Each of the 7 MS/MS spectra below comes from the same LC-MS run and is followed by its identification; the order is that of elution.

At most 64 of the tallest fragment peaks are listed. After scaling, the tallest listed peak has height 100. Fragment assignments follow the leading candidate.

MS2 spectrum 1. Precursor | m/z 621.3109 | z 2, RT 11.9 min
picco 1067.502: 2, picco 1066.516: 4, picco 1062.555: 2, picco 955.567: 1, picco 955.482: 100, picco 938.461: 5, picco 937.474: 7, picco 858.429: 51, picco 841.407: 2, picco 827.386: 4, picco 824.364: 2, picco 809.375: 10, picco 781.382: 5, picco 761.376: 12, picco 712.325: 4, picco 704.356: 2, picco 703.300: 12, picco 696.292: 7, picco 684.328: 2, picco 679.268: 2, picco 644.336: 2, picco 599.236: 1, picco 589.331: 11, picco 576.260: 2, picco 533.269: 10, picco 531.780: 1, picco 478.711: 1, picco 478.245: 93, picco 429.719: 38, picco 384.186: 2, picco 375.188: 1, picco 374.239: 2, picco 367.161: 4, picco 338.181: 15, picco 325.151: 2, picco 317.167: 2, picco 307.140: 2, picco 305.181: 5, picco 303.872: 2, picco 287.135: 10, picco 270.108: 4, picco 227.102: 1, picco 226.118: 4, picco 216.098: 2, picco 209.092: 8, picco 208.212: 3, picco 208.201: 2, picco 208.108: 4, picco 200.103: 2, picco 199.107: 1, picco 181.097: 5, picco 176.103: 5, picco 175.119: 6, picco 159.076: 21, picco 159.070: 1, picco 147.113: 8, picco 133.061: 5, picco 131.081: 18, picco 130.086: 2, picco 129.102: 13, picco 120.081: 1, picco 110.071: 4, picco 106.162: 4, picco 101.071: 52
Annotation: 147.113 -> y1+ | 374.239 -> y3+ | 589.331 -> y5+ | 704.356 -> y6+ | 761.376 -> y7+ | 858.429 -> y8+ | 429.719 -> y8++ | 955.482 -> y9+ | 478.245 -> y9++ | 159.076 -> b2+ | 287.135 -> b3+ | 384.186 -> b4+ | 129.102 -> y1-H2O+ | 130.086 -> y1-NH3+ | 841.407 -> y8-NH3+ | 937.474 -> y9-H2O+ | 938.461 -> y9-NH3+ | 1066.516 -> y10-NH3+ | 533.269 -> y10-H2O++ | 270.108 -> b3-NH3+ | 367.161 -> b4-NH3+ | 131.081 -> a2+ | 200.103 -> int(AQ) | 216.098 -> int(SQ) | 226.118 -> int(QP) | 101.071 -> Imm-Q
Hits:
1. SAQPPGN[Deamidated]SQNIK | 95%

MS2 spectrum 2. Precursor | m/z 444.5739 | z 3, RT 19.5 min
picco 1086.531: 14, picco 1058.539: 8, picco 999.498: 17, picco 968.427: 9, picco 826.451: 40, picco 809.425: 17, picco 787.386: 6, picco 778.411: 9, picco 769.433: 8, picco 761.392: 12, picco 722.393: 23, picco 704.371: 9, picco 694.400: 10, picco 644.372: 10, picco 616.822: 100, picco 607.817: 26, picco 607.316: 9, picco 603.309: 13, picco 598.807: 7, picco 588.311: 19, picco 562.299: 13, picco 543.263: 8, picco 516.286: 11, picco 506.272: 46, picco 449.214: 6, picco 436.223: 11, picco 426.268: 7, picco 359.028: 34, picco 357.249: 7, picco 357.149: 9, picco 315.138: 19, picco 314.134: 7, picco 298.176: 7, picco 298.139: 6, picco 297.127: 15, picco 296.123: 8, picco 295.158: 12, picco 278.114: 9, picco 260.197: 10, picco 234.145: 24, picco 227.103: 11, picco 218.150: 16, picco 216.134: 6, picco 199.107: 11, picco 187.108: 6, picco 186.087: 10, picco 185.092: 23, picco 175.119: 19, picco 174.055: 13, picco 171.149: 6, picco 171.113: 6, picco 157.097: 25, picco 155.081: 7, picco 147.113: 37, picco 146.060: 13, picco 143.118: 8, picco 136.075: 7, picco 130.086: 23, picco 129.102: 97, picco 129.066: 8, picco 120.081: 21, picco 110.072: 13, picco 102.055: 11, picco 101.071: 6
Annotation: 147.113 -> y1+ | 234.145 -> y2+ | 778.411 -> y7+ | 516.286 -> y9++ | 588.311 -> y11++ | 616.822 -> y12++ | 157.097 -> b2+ | 722.393 -> b8+ | 130.086 -> y1-NH3+ | 216.134 -> y2-H2O+ | 607.817 -> y12-H2O++ | 129.102 -> a2+ | 694.400 -> a8+ | 143.118 -> int(AV-CO) | 171.113 -> int(AV) | 185.092 -> int(SP) | 187.108 -> int(VS) | 278.114 -> int(SW[Trp->Kynurenin])
Hits:
1. VGGSPRPAVSW[Trp->Kynurenin]SK | 85%
2. something unlisted | 15%

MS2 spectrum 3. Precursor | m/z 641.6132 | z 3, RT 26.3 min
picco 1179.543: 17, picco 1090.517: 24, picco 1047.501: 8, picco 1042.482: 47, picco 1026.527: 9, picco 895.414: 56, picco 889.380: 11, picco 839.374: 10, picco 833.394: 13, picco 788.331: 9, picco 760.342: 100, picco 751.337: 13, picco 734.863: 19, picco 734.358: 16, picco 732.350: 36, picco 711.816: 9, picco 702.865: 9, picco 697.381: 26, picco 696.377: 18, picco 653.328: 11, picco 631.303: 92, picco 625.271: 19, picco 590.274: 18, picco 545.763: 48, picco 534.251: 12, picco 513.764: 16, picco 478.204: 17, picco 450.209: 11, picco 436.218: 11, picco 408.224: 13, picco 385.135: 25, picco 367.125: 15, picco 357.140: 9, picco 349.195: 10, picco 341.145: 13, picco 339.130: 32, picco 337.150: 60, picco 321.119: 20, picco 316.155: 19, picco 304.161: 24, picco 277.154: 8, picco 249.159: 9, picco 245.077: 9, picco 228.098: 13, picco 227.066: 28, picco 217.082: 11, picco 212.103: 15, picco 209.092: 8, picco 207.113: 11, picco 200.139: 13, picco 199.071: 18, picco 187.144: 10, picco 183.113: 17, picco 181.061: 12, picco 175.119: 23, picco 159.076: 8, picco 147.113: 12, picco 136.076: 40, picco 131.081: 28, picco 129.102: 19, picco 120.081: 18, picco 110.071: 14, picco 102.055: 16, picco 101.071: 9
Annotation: 175.119 -> y1+ | 304.161 -> y2+ | 534.251 -> y4+ | 631.303 -> y5+ | 316.155 -> y5++ | 732.350 -> y6+ | 895.414 -> y7+ | 1042.482 -> y8+ | 1179.543 -> y9+ | 590.274 -> y9++ | 711.816 -> y11++ | 760.342 -> y12++ | 839.374 -> y14++ | 245.077 -> b2+ | 751.337 -> y12-H2O++ | 227.066 -> b2-H2O+ | 385.135 -> b4-H2O+ | 102.055 -> a1+ | 217.082 -> a2+ | 131.081 -> int(GT-CO) | 159.076 -> int(GT) | 212.103 -> int(PN) | 341.145 -> int(PNE) | 478.204 -> int(PNEH) | 625.271 -> int(PNEHF) | 788.331 -> int(PNEHFY) | 110.071 -> Imm-H | 120.081 -> Imm-F | 136.076 -> Imm-Y
Hits:
1. EDGTPNEHFYTPTEER as its M+1 isotope | 99%

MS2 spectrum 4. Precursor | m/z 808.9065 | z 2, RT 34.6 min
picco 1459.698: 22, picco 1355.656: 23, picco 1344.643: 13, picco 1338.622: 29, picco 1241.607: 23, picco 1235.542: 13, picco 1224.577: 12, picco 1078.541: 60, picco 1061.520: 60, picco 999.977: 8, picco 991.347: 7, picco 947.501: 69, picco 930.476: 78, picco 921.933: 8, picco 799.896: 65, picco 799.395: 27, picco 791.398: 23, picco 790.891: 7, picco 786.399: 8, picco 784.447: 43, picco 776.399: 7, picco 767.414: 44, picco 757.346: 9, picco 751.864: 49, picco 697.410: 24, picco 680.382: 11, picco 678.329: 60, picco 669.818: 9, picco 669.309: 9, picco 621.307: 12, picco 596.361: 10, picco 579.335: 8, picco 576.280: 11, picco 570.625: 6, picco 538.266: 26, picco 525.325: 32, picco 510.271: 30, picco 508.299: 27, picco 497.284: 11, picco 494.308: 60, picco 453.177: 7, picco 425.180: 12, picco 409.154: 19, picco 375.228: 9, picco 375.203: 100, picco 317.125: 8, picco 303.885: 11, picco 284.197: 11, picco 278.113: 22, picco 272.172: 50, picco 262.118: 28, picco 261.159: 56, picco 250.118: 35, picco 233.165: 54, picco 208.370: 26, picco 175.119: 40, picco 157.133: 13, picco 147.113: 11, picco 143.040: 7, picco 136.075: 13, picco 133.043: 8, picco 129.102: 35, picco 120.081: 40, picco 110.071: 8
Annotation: 175.119 -> y1+ | 272.172 -> y2+ | 525.325 -> y4+ | 596.361 -> y5+ | 697.410 -> y6+ | 784.447 -> y7+ | 947.501 -> y8+ | 1078.541 -> y9+ | 1241.607 -> y10+ | 621.307 -> y10++ | 1355.656 -> y11+ | 678.329 -> y11++ | 751.864 -> y12++ | 261.159 -> b2+ | 375.203 -> b3+ | 538.266 -> b4+ | 669.309 -> b5+ | 1344.643 -> b11+ | 508.299 -> y4-NH3+ | 579.335 -> y5-NH3+ | 680.382 -> y6-NH3+ | 767.414 -> y7-NH3+ | 930.476 -> y8-NH3+ | 1061.520 -> y9-NH3+ | 1224.577 -> y10-NH3+ | 1338.622 -> y11-NH3+ | 669.818 -> y11-NH3++ | 233.165 -> a2+ | 510.271 -> a4+ | 799.395 -> p-H2O++ | 799.896 -> p-NH3++ | 250.118 -> int(NY-CO) | 262.118 -> int(FN) | 278.113 -> int(NY) | 409.154 -> int(NYM) | 425.180 -> int(FNY) | 120.081 -> Imm-F | 136.075 -> Imm-Y
Hits:
1. LFNYMYSTAPRPR as its M+1 isotope | 99%

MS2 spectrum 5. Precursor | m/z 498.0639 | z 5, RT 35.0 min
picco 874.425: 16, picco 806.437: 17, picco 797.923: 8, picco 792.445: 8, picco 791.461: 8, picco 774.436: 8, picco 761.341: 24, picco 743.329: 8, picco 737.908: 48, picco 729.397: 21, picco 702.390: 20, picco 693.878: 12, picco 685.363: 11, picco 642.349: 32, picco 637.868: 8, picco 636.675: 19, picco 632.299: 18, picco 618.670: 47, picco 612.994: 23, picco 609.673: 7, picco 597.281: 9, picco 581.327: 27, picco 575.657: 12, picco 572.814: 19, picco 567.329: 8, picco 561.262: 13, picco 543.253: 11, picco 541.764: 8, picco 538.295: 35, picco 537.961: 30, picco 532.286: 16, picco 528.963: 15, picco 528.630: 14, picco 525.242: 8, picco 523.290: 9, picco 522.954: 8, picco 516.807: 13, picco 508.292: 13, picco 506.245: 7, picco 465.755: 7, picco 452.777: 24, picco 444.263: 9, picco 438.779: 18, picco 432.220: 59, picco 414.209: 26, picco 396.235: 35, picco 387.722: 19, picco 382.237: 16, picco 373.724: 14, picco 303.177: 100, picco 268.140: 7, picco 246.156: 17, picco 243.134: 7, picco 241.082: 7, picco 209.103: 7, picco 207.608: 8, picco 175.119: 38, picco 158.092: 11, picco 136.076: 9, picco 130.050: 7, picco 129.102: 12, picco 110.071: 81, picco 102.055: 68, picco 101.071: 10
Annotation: 175.119 -> y1+ | 246.156 -> y2+ | 303.177 -> y3+ | 432.220 -> y4+ | 561.262 -> y5+ | 632.299 -> y6+ | 761.341 -> y7+ | 874.425 -> y8+ | 506.245 -> y9++ | 541.764 -> y10++ | 791.461 -> b6+ | 396.235 -> b6++ | 452.777 -> b7++ | 516.807 -> b8++ | 581.327 -> b9++ | 637.868 -> b10++ | 702.390 -> b11++ | 737.908 -> b12++ | 806.437 -> b13++ | 537.961 -> b13+++ | 575.657 -> b14+++ | 618.670 -> b15+++ | 642.349 -> b16+++ | 685.363 -> b17+++ | 158.092 -> y1-NH3+ | 414.209 -> y4-H2O+ | 207.608 -> y4-H2O++ | 543.253 -> y5-H2O+ | 743.329 -> y7-H2O+ | 597.281 -> y11-H2O++ | 774.436 -> b6-NH3+ | 387.722 -> b6-NH3++ | 444.263 -> b7-NH3++ | 508.292 -> b8-NH3++ | 572.814 -> b9-NH3++ | 693.878 -> b11-NH3++ | 729.397 -> b12-NH3++ | 797.923 -> b13-NH3++ | 209.103 -> int(AH) | 243.134 -> int(EL) | 101.071 -> Imm-Q | 102.055 -> Imm-E | 110.071 -> Imm-H | 538.295 -> b13+++ M+1
Hits:
1. KRLQQHIQELEAHLEAEEGAR as its M+1 isotope | 99%

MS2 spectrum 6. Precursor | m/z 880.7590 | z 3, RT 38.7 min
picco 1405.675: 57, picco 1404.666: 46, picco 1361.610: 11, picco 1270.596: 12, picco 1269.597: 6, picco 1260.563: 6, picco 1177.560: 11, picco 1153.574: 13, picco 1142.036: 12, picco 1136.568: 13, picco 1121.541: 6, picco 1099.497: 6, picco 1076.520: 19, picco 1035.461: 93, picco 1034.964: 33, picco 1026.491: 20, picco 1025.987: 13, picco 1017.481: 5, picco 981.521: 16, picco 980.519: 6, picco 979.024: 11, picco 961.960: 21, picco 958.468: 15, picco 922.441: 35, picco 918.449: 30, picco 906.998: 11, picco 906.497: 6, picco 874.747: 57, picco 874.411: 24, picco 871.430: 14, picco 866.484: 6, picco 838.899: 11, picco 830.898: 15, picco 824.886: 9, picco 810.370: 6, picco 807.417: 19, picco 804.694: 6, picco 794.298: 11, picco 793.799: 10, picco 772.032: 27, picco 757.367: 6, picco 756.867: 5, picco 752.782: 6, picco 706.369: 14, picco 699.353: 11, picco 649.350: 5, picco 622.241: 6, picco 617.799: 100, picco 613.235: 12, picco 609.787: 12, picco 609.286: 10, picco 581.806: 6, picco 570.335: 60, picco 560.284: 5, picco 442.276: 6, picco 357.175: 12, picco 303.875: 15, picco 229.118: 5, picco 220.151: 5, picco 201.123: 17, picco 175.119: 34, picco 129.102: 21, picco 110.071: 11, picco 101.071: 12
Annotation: 175.119 -> y1+ | 442.276 -> y4+ | 570.335 -> y5+ | 958.468 -> y8+ | 1121.541 -> y9+ | 1404.666 -> y11+ | 560.284 -> b9++ | 617.799 -> b10++ | 1034.964 -> b16++ | 609.286 -> b10-NH3++ | 874.411 -> p-NH3+++ | 101.071 -> Imm-Q | 110.071 -> Imm-H | 609.787 -> b10-NH3++ M+1 | 874.747 -> p-NH3+++ M+1 | 1035.461 -> b16++ M+1 | 1405.675 -> y11+ M+1
Hits:
1. LPDRSQHERDPWYSWDQPGLR as its M+2 isotope | 90%

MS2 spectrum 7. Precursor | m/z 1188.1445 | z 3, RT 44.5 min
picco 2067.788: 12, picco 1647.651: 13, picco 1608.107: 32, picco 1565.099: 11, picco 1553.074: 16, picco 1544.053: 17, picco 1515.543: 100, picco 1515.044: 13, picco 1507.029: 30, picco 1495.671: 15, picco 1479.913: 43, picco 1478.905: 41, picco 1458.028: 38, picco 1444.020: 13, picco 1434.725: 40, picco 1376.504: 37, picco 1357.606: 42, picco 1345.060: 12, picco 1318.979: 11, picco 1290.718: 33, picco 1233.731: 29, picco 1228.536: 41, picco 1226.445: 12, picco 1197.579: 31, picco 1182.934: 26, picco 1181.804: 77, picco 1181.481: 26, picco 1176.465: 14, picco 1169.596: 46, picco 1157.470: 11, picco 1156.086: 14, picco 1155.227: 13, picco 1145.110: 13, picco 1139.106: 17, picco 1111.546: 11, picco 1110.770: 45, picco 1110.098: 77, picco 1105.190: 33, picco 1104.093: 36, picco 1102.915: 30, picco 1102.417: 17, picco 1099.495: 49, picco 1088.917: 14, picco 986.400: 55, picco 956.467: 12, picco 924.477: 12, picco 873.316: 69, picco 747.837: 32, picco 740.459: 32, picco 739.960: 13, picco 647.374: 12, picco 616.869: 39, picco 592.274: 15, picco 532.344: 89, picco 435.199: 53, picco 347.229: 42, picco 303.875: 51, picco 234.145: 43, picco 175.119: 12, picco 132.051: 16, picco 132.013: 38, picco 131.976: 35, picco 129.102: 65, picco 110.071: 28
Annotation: 234.145 -> y2+ | 347.229 -> y3+ | 532.344 -> y5+ | 647.374 -> y6+ | 924.477 -> y8+ | 1197.579 -> y11+ | 1357.606 -> y12+ | 747.837 -> y13++ | 435.199 -> b3+ | 873.316 -> b6+ | 986.400 -> b7+ | 1099.495 -> b8+ | 1228.536 -> b9+ | 1102.417 -> b16++ | 1318.979 -> b20++ | 1515.044 -> b23++ | 129.102 -> y1-H2O+ | 1181.481 -> p-H2O+++ | 1181.804 -> p-NH3+++ | 110.071 -> Imm-H | 1102.915 -> b16++ M+1 | 1515.543 -> b23++ M+1
Hits:
1. RYDYC[Carbamidomethyl]DILEC[Carbamidomethyl]EEEC[Carbamidomethyl]MHC[Carbamidomethyl]SGENYDGKISK as its M+2 isotope | 90%

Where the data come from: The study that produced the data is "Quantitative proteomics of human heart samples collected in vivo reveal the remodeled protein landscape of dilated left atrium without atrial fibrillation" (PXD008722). Sample organism: Homo sapiens. Recorded for this sample: material: right atrium biopsy; clinical group: mitral valve regurgitation; fraction: 7. Protease used: trypsin. Which instrument and fragmentation? Q Exactive and HCD.